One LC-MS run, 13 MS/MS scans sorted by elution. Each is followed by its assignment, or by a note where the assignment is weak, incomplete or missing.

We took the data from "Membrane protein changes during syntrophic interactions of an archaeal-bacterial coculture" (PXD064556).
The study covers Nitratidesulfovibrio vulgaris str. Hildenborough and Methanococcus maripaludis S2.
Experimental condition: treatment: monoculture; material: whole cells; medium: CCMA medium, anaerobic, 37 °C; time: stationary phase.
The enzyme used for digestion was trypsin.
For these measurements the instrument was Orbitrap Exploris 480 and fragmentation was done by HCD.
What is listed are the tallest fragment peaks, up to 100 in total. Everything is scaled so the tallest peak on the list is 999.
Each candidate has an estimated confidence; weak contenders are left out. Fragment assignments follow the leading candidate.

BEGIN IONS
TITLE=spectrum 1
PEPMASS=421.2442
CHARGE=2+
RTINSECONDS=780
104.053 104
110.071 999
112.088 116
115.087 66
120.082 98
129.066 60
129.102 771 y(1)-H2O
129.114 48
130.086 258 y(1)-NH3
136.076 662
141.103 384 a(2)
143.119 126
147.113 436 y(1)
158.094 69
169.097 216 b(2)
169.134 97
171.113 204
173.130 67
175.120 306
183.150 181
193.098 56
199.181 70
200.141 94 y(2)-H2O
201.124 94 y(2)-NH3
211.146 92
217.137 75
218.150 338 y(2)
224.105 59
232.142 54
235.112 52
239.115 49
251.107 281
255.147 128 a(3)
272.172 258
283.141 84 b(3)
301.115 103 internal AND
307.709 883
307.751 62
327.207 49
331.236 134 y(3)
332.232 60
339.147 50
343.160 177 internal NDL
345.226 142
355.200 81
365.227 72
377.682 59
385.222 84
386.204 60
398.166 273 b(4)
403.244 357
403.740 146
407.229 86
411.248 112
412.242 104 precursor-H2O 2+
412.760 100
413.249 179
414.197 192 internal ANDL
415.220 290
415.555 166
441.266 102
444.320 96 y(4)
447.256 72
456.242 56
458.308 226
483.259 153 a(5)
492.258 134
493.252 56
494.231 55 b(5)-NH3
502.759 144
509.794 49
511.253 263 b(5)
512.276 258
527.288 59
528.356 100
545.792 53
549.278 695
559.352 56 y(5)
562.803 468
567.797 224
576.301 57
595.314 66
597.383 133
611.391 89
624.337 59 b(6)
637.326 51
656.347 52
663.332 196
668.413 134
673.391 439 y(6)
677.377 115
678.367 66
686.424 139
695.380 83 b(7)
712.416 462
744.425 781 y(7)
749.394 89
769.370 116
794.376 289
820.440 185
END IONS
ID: PANDLIAK, 99%

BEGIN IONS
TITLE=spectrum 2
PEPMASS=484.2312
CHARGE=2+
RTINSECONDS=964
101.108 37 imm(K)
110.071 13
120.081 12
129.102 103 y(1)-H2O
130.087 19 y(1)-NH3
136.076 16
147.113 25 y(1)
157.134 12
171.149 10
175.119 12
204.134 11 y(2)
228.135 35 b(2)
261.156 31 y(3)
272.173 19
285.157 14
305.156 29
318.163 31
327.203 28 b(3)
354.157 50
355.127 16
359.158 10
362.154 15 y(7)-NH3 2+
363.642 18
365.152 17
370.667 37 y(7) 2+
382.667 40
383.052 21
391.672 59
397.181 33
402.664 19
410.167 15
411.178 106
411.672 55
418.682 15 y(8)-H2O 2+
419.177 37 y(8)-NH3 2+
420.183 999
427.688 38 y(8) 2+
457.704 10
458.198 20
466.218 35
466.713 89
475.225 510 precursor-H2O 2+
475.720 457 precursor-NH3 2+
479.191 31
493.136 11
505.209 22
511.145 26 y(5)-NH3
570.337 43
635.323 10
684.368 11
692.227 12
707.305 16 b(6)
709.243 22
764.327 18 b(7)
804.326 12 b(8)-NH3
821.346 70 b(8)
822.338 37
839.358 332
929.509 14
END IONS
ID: LNVLNDGGK with a calcium ion in place of two protons (+37.947 Da) (unlocalised), 65%

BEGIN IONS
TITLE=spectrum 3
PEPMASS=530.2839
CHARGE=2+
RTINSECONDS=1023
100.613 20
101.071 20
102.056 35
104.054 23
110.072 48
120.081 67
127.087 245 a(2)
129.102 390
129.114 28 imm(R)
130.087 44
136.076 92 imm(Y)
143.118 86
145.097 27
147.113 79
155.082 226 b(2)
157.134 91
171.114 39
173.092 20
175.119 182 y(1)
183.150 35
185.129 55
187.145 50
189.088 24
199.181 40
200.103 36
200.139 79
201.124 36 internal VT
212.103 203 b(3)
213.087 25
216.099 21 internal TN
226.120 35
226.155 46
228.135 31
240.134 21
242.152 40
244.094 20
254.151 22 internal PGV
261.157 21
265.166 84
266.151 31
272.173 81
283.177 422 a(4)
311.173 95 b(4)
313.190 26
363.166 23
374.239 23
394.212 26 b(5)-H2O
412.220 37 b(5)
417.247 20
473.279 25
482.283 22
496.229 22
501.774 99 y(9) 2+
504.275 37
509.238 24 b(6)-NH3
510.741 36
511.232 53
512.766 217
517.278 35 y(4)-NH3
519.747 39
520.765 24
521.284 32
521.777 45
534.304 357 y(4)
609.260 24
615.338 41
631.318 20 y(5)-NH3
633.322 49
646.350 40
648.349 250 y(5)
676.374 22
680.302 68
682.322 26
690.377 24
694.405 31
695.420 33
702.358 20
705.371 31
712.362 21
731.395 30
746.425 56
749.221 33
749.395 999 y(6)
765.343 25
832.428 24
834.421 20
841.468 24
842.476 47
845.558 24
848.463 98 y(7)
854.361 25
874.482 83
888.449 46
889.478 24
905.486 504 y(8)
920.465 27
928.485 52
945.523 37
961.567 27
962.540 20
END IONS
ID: GPGVTNPYVR, 99%

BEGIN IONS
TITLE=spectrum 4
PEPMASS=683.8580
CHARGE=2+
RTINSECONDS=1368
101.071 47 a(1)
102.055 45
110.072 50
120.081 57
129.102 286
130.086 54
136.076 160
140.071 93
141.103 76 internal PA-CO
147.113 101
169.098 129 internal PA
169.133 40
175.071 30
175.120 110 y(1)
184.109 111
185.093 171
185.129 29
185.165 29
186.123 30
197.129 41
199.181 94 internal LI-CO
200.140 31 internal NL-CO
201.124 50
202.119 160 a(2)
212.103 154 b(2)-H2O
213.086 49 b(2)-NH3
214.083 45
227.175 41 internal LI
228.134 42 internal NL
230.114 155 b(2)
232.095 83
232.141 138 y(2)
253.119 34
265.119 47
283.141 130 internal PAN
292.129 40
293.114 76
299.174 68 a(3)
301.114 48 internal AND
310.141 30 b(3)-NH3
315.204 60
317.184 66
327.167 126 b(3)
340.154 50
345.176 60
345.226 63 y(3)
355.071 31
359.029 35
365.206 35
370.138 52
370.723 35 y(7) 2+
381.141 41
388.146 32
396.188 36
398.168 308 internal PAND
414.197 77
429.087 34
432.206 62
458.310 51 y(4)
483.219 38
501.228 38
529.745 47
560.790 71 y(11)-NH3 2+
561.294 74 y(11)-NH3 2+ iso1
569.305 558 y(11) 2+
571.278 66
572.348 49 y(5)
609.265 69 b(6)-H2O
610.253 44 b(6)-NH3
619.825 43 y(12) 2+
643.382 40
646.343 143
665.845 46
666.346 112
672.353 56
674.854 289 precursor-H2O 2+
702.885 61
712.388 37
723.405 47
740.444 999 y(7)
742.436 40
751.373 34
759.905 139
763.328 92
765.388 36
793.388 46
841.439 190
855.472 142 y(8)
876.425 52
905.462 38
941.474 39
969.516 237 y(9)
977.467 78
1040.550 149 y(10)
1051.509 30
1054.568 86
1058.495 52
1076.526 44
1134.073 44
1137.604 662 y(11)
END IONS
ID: QTPANDPANLIGR, 99%

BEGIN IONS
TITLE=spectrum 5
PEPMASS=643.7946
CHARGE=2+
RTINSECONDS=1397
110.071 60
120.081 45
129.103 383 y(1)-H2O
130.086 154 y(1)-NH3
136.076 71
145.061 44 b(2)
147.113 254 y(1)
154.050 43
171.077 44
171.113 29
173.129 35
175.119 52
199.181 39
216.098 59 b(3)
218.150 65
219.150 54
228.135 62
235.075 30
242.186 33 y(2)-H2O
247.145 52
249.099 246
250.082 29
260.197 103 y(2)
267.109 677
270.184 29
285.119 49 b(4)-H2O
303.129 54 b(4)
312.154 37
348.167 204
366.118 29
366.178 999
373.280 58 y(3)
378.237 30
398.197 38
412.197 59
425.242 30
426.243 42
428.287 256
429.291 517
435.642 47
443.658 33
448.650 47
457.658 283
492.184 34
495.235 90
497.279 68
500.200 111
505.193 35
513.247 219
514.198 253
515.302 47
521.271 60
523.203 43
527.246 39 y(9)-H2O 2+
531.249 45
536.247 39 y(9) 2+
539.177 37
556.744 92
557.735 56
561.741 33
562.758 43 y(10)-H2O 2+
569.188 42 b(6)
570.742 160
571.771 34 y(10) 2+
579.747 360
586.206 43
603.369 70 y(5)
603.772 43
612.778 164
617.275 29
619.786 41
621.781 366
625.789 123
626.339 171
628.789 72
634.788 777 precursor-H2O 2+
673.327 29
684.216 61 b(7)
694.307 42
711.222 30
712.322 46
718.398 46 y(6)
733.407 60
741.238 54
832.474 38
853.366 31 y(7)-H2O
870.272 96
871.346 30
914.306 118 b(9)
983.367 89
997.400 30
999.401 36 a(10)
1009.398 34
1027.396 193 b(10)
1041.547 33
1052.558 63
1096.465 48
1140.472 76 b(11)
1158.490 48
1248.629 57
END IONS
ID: SGASIDDTELIK plus a calcium ion in place of two protons (+37.947 Da), site not determined, 90%

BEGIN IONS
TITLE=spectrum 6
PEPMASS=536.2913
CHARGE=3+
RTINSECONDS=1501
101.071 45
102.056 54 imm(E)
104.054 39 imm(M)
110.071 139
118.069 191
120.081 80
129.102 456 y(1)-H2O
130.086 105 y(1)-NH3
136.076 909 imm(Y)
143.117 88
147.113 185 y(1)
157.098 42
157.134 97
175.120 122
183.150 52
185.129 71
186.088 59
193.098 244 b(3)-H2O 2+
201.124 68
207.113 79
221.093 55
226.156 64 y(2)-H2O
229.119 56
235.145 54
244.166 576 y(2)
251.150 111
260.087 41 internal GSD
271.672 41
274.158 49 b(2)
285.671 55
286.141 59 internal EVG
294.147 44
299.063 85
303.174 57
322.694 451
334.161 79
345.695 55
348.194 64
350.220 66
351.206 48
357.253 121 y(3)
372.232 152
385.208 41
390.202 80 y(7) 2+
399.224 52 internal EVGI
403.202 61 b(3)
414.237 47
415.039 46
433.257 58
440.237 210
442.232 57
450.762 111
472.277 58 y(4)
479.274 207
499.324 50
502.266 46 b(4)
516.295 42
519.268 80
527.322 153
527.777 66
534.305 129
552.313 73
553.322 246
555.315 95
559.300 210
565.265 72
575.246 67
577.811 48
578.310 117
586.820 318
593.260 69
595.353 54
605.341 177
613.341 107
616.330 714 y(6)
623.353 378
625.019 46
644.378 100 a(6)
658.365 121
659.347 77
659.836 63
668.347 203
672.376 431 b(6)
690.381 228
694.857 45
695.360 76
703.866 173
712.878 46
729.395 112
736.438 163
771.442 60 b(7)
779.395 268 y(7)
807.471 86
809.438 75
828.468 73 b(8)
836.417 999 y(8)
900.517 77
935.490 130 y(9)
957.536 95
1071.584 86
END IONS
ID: MK(+14.02)EVGIVGYGSDLPK, 85%

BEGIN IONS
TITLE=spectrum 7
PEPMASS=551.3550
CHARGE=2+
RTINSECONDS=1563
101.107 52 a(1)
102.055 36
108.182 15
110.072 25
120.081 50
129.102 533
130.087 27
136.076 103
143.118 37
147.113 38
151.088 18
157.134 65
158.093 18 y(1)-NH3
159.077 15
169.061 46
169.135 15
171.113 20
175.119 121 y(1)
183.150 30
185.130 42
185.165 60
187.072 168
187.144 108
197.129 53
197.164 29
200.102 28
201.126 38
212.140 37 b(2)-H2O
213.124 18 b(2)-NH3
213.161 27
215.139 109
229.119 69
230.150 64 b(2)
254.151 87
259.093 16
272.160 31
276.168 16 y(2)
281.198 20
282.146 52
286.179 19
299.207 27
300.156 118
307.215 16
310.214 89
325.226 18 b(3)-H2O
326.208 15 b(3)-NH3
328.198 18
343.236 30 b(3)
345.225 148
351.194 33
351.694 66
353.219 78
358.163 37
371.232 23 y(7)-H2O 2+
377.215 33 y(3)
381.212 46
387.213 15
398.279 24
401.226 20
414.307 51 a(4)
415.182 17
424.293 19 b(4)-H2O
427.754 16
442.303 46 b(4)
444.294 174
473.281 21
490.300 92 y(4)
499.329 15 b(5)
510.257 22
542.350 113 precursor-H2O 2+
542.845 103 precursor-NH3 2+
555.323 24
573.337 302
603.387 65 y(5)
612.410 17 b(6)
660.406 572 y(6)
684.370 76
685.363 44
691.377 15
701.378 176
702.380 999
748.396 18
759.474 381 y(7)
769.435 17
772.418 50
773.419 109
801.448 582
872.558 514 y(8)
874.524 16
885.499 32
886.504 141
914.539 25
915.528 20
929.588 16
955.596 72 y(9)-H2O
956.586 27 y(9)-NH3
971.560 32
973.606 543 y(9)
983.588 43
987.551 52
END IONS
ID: KTLVGILTTR, 99%

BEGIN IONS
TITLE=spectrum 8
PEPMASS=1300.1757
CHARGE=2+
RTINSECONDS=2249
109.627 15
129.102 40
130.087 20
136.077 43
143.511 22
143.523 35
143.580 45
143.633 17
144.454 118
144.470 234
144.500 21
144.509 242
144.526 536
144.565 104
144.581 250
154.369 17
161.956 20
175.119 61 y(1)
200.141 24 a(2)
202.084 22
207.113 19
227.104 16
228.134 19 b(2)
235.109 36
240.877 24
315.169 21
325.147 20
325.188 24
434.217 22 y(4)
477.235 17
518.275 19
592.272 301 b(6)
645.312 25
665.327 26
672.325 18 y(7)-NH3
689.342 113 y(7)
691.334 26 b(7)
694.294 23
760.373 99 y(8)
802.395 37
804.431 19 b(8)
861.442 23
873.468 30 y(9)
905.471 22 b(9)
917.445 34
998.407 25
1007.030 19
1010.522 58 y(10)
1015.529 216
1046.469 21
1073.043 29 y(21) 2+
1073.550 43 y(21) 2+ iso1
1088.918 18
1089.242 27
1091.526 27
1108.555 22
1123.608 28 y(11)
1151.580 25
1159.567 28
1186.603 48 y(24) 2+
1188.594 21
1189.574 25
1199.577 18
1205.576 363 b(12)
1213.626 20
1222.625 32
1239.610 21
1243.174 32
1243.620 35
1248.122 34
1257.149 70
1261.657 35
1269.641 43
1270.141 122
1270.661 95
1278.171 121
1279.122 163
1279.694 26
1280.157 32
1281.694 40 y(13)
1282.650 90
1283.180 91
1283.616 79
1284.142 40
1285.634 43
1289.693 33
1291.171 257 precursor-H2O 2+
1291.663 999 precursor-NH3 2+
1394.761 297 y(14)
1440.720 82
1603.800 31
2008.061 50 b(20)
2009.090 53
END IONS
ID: NLAGVDVITANDLSAIHIAPGTMAGR, carrying a sodium ion in place of a proton (+21.982 Da) at an undetermined site, 90%

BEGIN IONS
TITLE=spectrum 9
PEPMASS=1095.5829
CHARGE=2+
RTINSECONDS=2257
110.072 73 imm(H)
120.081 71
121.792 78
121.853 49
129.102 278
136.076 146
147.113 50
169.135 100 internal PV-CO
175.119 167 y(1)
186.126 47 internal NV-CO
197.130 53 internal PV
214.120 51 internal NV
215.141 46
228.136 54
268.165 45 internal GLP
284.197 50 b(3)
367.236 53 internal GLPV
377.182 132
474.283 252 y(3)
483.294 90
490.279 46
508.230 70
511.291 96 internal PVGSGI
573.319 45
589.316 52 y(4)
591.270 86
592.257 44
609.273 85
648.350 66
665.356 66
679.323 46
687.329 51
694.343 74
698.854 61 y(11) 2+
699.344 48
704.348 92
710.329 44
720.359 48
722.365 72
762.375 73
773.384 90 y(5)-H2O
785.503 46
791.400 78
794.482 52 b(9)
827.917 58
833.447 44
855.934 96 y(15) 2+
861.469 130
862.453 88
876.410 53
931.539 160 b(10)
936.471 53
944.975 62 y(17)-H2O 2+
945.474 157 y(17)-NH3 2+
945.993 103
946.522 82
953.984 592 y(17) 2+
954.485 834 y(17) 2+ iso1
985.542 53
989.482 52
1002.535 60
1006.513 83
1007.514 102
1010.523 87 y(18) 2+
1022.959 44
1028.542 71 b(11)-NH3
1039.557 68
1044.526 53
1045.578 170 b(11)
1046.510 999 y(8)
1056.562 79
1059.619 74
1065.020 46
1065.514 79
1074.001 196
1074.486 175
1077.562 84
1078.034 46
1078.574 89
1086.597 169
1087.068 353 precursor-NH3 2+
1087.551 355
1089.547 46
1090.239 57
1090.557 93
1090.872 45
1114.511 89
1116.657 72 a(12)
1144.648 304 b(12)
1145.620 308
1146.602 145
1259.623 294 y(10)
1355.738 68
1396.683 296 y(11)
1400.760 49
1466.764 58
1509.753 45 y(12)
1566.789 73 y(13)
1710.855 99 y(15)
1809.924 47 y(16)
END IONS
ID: LGLPVGSGIHNVPSAW(+15.99)DWLR, 70%

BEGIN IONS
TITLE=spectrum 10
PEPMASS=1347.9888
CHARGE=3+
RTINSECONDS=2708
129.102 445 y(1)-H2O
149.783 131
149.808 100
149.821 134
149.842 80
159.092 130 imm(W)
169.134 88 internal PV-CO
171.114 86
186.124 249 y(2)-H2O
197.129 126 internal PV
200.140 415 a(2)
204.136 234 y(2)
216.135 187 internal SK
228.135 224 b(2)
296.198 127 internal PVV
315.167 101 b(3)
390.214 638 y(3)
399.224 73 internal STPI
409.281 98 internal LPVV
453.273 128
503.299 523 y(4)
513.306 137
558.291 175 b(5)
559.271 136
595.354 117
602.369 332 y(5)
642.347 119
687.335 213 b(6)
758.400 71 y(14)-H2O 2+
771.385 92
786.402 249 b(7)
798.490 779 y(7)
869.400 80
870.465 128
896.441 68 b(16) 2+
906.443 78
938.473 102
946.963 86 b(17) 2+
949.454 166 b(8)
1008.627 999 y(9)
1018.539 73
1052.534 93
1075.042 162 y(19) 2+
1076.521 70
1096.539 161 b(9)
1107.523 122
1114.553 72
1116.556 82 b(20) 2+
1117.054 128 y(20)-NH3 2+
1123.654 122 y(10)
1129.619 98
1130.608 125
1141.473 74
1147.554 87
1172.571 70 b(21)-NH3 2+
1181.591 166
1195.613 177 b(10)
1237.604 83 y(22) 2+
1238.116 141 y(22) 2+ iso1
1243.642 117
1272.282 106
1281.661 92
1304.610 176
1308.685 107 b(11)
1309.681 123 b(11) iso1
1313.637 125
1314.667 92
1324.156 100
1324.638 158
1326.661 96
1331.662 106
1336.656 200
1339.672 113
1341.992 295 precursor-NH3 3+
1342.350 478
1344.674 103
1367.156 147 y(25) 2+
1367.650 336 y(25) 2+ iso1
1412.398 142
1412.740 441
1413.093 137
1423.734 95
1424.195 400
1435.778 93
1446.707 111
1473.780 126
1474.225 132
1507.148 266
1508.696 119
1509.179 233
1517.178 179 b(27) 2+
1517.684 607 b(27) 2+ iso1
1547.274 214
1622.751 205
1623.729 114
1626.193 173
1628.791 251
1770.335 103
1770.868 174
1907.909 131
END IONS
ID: NISKDEVYFVLSGDHSTPIEEM(+15.99)DHSADPLPVVLWGK via the M+1 peak, 65%; else NISKDEVYFVLSGDHSTPIEEMDH(+15.99)SADPLPVVLWGK via the M+1 peak, 30%
Same sequence; the site is what is uncertain.

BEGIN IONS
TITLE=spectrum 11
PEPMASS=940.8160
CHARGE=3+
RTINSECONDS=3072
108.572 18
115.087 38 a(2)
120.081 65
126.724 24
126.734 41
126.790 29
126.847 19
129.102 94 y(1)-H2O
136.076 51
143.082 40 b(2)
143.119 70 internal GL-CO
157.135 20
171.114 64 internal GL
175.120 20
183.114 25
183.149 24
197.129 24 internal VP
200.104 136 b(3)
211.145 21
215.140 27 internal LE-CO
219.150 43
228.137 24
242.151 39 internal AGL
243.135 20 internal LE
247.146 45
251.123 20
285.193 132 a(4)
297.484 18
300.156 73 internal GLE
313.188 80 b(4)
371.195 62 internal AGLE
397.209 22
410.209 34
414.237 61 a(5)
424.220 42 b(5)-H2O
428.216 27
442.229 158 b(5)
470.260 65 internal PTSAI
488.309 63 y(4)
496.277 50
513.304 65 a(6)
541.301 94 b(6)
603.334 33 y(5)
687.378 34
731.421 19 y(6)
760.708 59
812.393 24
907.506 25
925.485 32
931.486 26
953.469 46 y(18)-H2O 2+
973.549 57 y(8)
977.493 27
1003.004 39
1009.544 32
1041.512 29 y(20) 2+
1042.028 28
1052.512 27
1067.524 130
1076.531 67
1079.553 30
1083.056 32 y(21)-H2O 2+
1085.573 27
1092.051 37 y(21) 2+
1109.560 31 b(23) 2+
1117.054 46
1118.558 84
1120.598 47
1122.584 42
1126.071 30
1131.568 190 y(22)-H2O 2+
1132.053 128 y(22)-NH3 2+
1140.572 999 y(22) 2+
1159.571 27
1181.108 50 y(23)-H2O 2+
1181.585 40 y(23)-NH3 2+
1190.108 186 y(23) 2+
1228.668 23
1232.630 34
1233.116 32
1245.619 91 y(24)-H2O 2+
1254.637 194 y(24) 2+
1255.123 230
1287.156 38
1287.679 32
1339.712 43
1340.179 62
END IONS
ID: AAGLEVPTSAIAVVAEGSADELKDLVEK with a calcium ion in place of two protons (+37.947 Da); the site is not settled, 40%

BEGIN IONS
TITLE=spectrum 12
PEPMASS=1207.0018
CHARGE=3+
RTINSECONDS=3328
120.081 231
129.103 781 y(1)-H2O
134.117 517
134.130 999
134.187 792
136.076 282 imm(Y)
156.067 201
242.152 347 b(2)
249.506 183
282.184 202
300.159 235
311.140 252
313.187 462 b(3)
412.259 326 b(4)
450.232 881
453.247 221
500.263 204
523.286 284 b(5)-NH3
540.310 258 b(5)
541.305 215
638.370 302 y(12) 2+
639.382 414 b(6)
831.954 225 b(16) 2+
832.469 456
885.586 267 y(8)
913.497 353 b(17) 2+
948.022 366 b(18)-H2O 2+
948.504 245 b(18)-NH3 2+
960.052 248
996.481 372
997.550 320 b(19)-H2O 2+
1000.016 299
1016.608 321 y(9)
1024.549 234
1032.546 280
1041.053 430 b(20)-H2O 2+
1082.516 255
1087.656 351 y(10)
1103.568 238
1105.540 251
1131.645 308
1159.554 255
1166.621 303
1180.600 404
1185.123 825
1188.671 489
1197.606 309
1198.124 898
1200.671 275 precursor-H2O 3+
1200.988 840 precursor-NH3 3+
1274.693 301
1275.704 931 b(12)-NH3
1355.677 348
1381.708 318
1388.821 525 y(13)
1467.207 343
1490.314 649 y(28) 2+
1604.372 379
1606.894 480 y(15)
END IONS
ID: QLAVQVPTARLDVAAEYSVSMLSTAMALKEALIK via the M+1 peak, 90%

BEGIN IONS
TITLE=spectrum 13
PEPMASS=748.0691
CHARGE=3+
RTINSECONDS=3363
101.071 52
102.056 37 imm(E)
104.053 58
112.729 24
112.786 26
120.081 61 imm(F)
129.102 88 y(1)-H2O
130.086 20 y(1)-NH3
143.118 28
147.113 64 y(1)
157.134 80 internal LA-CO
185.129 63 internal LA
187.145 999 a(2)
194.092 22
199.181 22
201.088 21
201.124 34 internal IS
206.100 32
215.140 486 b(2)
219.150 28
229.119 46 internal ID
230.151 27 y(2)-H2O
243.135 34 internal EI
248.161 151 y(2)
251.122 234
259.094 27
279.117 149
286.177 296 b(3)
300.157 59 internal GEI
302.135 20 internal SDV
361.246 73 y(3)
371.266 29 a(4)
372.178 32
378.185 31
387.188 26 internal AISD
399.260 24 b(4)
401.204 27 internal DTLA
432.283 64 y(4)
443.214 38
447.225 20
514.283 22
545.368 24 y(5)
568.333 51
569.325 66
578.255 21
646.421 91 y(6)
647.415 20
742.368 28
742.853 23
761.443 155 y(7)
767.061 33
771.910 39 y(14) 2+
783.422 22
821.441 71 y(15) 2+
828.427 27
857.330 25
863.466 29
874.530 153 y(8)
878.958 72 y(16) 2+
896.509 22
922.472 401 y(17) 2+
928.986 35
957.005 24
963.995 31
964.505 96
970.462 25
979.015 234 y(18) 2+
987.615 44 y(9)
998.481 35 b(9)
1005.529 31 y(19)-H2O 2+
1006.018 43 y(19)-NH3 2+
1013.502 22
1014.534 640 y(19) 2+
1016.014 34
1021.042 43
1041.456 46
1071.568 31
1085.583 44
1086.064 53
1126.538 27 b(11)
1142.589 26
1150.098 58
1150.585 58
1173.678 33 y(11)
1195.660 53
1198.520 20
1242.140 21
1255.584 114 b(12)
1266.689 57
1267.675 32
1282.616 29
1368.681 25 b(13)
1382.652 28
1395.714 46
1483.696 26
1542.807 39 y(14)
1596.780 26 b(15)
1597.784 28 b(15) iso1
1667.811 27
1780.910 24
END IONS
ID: TLAISDVFEAGEIIDTLAITK with a sodium ion in place of a proton (+21.982 Da); the site is not settled, 90%